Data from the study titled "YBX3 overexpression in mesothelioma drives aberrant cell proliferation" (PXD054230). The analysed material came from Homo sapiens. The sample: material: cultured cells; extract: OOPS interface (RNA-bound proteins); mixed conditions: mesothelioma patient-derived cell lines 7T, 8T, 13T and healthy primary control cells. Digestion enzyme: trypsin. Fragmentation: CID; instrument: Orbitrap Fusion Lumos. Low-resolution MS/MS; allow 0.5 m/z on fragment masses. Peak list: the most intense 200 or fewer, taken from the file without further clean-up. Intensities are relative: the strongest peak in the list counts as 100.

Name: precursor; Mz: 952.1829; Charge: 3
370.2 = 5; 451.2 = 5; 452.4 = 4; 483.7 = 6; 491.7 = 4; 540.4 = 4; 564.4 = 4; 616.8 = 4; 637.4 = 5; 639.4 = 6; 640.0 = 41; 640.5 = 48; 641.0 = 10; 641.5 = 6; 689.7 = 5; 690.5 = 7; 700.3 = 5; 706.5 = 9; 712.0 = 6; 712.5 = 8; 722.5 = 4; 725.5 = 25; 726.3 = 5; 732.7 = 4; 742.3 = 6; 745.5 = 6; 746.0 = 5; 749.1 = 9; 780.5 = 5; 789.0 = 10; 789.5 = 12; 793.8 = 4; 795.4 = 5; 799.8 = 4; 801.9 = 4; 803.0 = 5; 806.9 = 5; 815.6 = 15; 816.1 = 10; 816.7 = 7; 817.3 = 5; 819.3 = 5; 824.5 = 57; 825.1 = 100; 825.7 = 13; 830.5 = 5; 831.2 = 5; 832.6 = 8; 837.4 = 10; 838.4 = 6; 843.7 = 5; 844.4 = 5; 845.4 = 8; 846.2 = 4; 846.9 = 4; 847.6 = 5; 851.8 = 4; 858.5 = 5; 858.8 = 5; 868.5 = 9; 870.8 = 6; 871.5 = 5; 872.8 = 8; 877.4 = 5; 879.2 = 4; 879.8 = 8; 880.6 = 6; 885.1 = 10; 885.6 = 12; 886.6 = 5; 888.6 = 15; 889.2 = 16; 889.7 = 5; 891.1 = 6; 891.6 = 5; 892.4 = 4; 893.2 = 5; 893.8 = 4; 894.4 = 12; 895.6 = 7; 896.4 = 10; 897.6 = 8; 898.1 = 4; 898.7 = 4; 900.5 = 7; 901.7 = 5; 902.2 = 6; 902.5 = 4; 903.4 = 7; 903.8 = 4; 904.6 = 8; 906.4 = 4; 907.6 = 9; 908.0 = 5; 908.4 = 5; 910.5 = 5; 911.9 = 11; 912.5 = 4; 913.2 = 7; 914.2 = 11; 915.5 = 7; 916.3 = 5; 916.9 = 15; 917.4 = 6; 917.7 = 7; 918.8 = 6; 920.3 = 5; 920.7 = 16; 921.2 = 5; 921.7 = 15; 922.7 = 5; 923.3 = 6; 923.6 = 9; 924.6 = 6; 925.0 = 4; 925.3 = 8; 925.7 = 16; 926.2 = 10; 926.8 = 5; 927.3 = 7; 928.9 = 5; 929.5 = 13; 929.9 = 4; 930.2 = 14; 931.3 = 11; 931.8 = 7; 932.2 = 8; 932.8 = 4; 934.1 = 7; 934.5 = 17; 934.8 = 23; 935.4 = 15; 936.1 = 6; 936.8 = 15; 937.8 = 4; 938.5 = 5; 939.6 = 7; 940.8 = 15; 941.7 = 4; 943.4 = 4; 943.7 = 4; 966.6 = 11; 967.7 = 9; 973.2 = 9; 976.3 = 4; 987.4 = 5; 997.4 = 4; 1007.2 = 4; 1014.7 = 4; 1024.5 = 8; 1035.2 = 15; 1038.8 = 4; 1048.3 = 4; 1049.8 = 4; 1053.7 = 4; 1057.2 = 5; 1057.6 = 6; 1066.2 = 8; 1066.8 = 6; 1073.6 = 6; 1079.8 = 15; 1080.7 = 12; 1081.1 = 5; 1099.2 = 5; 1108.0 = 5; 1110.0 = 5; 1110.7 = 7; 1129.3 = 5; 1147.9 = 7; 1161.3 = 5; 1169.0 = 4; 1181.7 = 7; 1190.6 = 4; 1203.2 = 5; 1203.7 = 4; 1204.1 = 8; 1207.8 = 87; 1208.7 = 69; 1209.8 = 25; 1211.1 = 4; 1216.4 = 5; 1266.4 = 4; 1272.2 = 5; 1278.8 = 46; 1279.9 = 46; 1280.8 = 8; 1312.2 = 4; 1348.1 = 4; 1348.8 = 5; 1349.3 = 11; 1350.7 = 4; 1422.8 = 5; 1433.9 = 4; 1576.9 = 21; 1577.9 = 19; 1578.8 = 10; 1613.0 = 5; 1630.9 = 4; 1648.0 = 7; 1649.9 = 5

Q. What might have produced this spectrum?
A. [TMTpro]-QSGLFEIQPQGSPPFLVNC[Carbamidomethyl]K[TMTpro], probability 0.99

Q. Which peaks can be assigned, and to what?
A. 640.0 is y8++, 690.5 is b4+, 725.5 is y3+, 726.3 is y3+ isotope, 789.0 is b12++, 815.6 is y12-H2O++, 824.5 is y4+, 837.4 is b13++ or b5+, 888.6 is y13++, 966.6 is b6+, 1079.8 is b7+, 1080.7 is b7+ isotope, 1181.7 is y7+, 1207.8 is b8+, 1208.7 is b8+ isotope, 1278.8 is y8+, 1279.9 is y8+ isotope, 1422.8 is y10+, 1576.9 is b12+, 1577.9 is b12+ isotope, 1648.0 is y12+

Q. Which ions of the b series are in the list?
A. b4, b6, b7, b8 and b12.

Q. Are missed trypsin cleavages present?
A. The peptide contains none.

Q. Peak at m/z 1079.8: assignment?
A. The peak at m/z 1079.8 comes from b7+, that is, the first 7 residues (QSGLFEI), charge 1+.